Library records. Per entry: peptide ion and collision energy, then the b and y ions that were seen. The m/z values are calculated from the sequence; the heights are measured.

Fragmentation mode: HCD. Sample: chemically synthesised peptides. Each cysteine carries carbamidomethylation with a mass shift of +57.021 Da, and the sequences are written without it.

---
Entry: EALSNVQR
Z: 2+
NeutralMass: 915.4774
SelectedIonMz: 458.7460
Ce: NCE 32
Mz: [787.442, 716.405, 603.321, 516.289, 515.246, 402.246, 401.203, 358.706, 314.171, 303.178, 302.164, 258.648, 201.087, 175.119]
y: [45, 340, 1000, 366, 1, 207, 4, 24, 13, 187, 11, 4, 201, 176]
label: ["y7", "y6", "y5", "y4", "b5", "y3", "b4", "y6^2", "b3", "y2", "y5^2", "y4^2", "b2", "y1"]

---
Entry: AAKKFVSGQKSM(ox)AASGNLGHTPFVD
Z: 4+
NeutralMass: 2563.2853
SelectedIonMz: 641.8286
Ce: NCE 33
Mz: [1044.536, 925.483, 917.520, 840.430, 783.409, 778.067, 732.440, 729.044, 711.382, 696.693, 675.864, 663.011, 645.408, 640.345, 598.317, 566.827, 560.623, 546.340, 523.311, 522.608, 503.601, 477.234, 474.590, 459.264, 450.911, 427.232, 399.271, 271.176, 233.113, 200.139, 143.081, 134.045]
y: [100, 212, 78, 255, 88, 323, 48, 112, 174, 677, 129, 434, 180, 143, 55, 70, 50, 142, 108, 39, 42, 78, 60, 29, 42, 68, 144, 101, 410, 84, 55, 1000]
label: ["b21^2", "b19^2", "b9", "b17^2", "b16^2", "b23^3", "b7", "b22^3", "b14^2", "b21^3", "b13^2", "b20^3", "b6", "b12^2", "b18^3", "b11^2", "b17^3", "b5", "b10^2", "b16^3", "b15^3", "y4", "b14^3", "b9^2", "b13^3", "b12^3", "b4", "b3", "y2", "b4^2", "b2", "y1"]

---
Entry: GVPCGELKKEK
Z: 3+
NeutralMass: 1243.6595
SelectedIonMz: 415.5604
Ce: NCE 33
Mz: [991.524, 831.493, 774.472, 645.429, 544.792, 532.345, 496.266, 404.250, 323.218, 276.155, 266.676, 157.097, 147.113]
y: [291, 307, 26, 83, 1000, 123, 491, 191, 107, 123, 23, 253, 136]
label: ["y8", "y7", "y6", "y5", "y9^2", "y4", "y8^2", "y3", "y5^2", "y2", "y4^2", "b2", "y1"]

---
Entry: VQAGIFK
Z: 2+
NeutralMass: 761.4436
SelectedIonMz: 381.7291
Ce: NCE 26
Mz: [663.382, 535.324, 469.277, 464.287, 407.265, 356.193, 332.195, 299.171, 294.181, 268.166, 228.134, 147.113]
y: [413, 1000, 20, 131, 18, 18, 42, 38, 257, 15, 336, 112]
label: ["y6", "y5", "b5", "y4", "y3", "b4", "y6^2", "b3", "y2", "y5^2", "b2", "y1"]

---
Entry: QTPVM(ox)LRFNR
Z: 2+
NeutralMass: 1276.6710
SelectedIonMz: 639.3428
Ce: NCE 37
Mz: [575.313, 524.790, 436.230, 353.211, 289.162, 230.114, 175.119]
y: [242, 86, 303, 66, 95, 373, 1000]
label: ["y9^2", "y8^2", "y3", "y5^2", "y2", "b2", "y1"]

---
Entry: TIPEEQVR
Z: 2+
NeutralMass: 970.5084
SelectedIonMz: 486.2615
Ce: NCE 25
Mz: [757.384, 660.331, 531.289, 435.738, 402.246, 379.196, 274.187, 215.139, 175.119]
y: [367, 25, 33, 3, 5, 1000, 1, 95, 5]
label: ["y6", "y5", "y4", "y7^2", "y3", "y6^2", "y2", "b2", "y1"]

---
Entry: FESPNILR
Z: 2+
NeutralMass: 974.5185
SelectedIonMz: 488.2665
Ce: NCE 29
Mz: [828.457, 699.415, 612.383, 515.330, 401.287, 364.150, 350.211, 306.695, 288.203, 277.118, 175.119]
y: [192, 1000, 502, 89, 68, 77, 137, 208, 58, 437, 85]
label: ["y7", "y6", "y5", "y4", "y3", "b3", "y6^2", "y5^2", "y2", "b2", "y1"]

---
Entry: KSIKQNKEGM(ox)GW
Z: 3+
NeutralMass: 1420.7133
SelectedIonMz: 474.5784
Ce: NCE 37
Mz: [1093.510, 965.415, 837.356, 723.313, 699.415, 647.316, 580.808, 547.258, 478.780, 457.313, 329.218, 262.119, 216.134, 205.097]
y: [68, 114, 171, 69, 141, 67, 41, 144, 76, 90, 197, 605, 81, 1000]
label: ["y9", "y8", "y7", "y6", "b6", "y11^2", "b10^2", "y9^2", "b8^2", "b4", "b3", "y2", "b2", "y1"]

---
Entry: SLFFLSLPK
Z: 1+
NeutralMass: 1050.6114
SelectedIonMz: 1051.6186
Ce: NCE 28
Mz: [905.513, 851.503, 808.460, 704.434, 695.376, 608.344, 557.366, 495.260, 444.282, 357.250, 348.192, 244.166, 201.123, 147.113]
y: [36, 118, 224, 289, 816, 593, 281, 1000, 652, 417, 913, 791, 142, 56]
label: ["b8", "y7", "b7", "y6", "b6", "b5", "y5", "b4", "y4", "y3", "b3", "y2", "b2", "y1"]

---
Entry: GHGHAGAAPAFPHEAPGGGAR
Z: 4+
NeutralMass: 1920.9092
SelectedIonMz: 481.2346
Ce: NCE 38
Mz: [1095.533, 974.459, 948.465, 851.412, 827.391, 714.353, 659.301, 632.315, 588.264, 585.310, 583.789, 548.270, 517.227, 514.273, 487.733, 474.736, 460.205, 426.210, 417.220, 414.199, 389.168, 378.680, 360.199, 330.154, 294.635, 259.117, 257.640, 252.109, 230.606, 195.088, 175.119]
y: [40, 44, 497, 250, 67, 590, 228, 143, 298, 692, 58, 67, 195, 1000, 42, 548, 106, 575, 247, 97, 340, 107, 62, 186, 683, 954, 199, 61, 185, 340, 172]
label: ["y11", "b11", "y10", "y9", "b10", "y8", "b8", "y13^2", "b7", "y7", "y12^2", "y11^2", "b6", "y6", "b11^2", "y10^2", "b5", "y9^2", "y5", "b10^2", "b4", "b9^2", "y4", "b8^2", "b7^2", "b6^2", "y6^2", "b3", "b5^2", "b2", "y1"]

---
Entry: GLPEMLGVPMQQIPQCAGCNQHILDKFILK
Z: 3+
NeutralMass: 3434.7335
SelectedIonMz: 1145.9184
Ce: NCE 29
Mz: [1520.274, 1454.753, 1398.211, 1394.656, 1320.166, 1206.120, 1142.090, 1078.061, 1021.519, 989.639, 876.555, 797.423, 698.354, 648.444, 641.333, 528.249, 520.349, 397.208, 268.166, 260.197]
y: [25, 51, 177, 26, 1000, 31, 42, 63, 345, 24, 32, 182, 112, 94, 98, 153, 37, 46, 16, 21]
label: ["y26^2", "y25^2", "y24^2", "b25^2", "y22^2", "y20^2", "y19^2", "y18^2", "y17^2", "y8", "y7", "b8", "b7", "y5", "b6", "b5", "y4", "b4", "b3", "y2"]

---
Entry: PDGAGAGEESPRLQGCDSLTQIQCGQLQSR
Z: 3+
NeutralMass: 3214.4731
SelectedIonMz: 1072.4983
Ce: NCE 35
Mz: [1518.769, 1318.653, 1217.606, 1216.592, 1124.497, 1089.547, 976.463, 848.404, 688.374, 503.294, 469.204, 398.167, 390.210, 341.146, 270.108, 262.151, 213.087, 175.119]
y: [257, 185, 272, 96, 72, 320, 509, 479, 344, 144, 155, 77, 89, 224, 1000, 136, 529, 276]
label: ["y13", "y11", "y10", "y21^2", "b12", "y9", "y8", "y7", "y6", "y4", "b6", "b5", "y3", "b4", "b3", "y2", "b2", "y1"]

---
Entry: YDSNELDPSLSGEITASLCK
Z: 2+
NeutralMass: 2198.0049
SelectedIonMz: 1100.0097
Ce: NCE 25
Mz: [1590.804, 1477.720, 1362.693, 1178.609, 1134.495, 1065.525, 978.492, 837.326, 722.299, 681.850, 679.344, 609.215, 578.297, 507.260, 420.228, 307.143, 147.113]
y: [84, 304, 1000, 41, 32, 188, 77, 344, 128, 23, 135, 134, 49, 96, 26, 45, 22]
label: ["y15", "y14", "y13", "y11", "b10", "y10", "y9", "b7", "b6", "y13^2", "y6", "b5", "y5", "y4", "y3", "y2", "y1"]

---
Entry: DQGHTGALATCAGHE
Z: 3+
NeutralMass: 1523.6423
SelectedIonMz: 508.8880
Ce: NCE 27
Mz: [851.401, 780.363, 745.293, 674.256, 667.279, 641.286, 573.209, 476.728, 426.204, 413.178, 390.685, 373.150, 342.141, 337.632, 334.143, 287.108, 285.119, 244.093, 148.060]
y: [429, 780, 508, 1000, 839, 114, 764, 114, 221, 428, 246, 102, 238, 516, 88, 71, 177, 163, 922]
label: ["b9", "b8", "y7", "y6", "b7", "y13^2", "y5", "b10^2", "b9^2", "y4", "b8^2", "y7^2", "y3", "y6^2", "b7^2", "y5^2", "y2", "b2", "y1"]